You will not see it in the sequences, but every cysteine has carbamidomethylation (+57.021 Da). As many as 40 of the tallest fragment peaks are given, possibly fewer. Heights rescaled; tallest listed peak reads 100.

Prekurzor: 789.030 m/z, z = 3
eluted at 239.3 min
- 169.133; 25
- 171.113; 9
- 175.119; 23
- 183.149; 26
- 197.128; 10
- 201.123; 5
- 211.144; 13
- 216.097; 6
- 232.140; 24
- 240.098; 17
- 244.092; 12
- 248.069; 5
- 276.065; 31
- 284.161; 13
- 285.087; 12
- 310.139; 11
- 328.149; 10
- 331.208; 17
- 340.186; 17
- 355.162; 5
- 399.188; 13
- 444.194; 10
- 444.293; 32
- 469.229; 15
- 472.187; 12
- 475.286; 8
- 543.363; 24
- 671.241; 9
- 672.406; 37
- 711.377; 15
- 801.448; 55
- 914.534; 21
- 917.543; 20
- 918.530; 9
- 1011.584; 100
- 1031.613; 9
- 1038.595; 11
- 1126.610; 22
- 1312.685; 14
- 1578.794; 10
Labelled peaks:
175.119 → y1
232.140 → y2
331.208 → y3
444.293 → y4
543.363 → y5
672.406 → y6
801.448 → y7
914.534 → y8
1011.584 → y9
1126.610 → y10
1312.685 → y11
276.065 → b2
472.187 → b4
248.069 → a2
444.194 → a4
169.133 → internal PV-28
183.149 → internal PL-28
197.128 → internal PV
211.144 → internal PL
284.161 → internal PVS
340.186 → internal PLE
469.229 → internal PLEE
Best candidate: DCPVSSYN[Deamidated]EWDPLEEVIVGR 0.50; or DCPVSSYNEWDPLEEVIVGR selected as M+1 0.50
Species: Homo sapiens

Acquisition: Sample from Homo sapiens. Recorded for this sample: material: colon mucosa biopsy (sigmoid); clinical group: ulcerative colitis (non-inflamed tissue); method: nanoLC C18, Q Exactive Plus, positive DDA, label-free. The digestion used trypsin. The data were collected using HCD fragmentation.